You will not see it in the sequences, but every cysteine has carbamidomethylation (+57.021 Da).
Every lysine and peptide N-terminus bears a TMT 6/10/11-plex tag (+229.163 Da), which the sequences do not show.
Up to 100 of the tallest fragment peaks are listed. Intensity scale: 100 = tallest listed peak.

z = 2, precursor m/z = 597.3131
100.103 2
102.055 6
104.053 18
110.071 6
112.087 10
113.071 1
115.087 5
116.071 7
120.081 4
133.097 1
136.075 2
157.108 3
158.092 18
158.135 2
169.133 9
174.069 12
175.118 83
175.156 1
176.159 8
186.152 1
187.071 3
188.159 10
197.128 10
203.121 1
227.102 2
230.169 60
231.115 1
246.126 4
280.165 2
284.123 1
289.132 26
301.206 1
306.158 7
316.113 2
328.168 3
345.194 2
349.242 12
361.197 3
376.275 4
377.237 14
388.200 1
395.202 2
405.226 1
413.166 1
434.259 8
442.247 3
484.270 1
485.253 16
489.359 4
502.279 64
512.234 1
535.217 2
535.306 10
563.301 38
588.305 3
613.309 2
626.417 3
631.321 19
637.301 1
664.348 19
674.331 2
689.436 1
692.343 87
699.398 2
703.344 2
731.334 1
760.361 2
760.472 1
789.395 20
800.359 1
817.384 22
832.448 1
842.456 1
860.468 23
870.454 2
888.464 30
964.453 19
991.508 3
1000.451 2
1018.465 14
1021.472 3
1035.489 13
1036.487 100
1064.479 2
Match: FGEEPVMR 99%
Molecular formula: C50[13C]4H85N12[15N]O15S
Calculated monoisotopic mass: 1192.6113 Da
Precursor error: +0.3 ppm
Explained intensity: 72%
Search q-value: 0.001
Neutral mass: 1192.612 Da
Peptide ends: one end was not made by the enzyme
Residues whose order the peaks leave open: none
Fragment ions: b4 = 692.343, y1 = 175.118, y4 = 502.279, tag ion = 230.169, b3 = 563.301, b6 = 888.464, y2-NH3 = 289.132, a6 = 860.468, y7 = 817.384, b5 = 789.395, a4 = 664.348, y5 = 631.321, imm(M) = 104.053, y1-NH3 = 158.092, y4-NH3 = 485.253, b1 = 377.237, a1 = 349.242, a3 = 535.306, internal-PV = 197.128, imm(R-NH3) = 112.087, internal-PV-CO = 169.133, b2 = 434.259, y2 = 306.158, imm(E) = 102.055, imm(F) = 120.081, internal-GE = 187.071, precursor-H2O++ = 588.305, internal-PVM = 328.168, y1-H2O = 157.108, y5-H2O = 613.309, internal-GEE = 316.113, b4-H2O = 674.331, y6 = 760.361, internal-EP = 227.102, b6-H2O = 870.454, y4-H2O = 484.270, y7-NH3 = 800.359, internal-VM-CO = 203.121, internal-VM = 231.115, y3-NH3 = 388.200, internal-GEEP = 413.166, y3 = 405.226

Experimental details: Biological source: Nematostella vectensis. Recorded for this sample: material: decellularized mesoglea (extracellular matrix). The peptides result from digestion with trypsin. Mass spectrometer used: Q Exactive.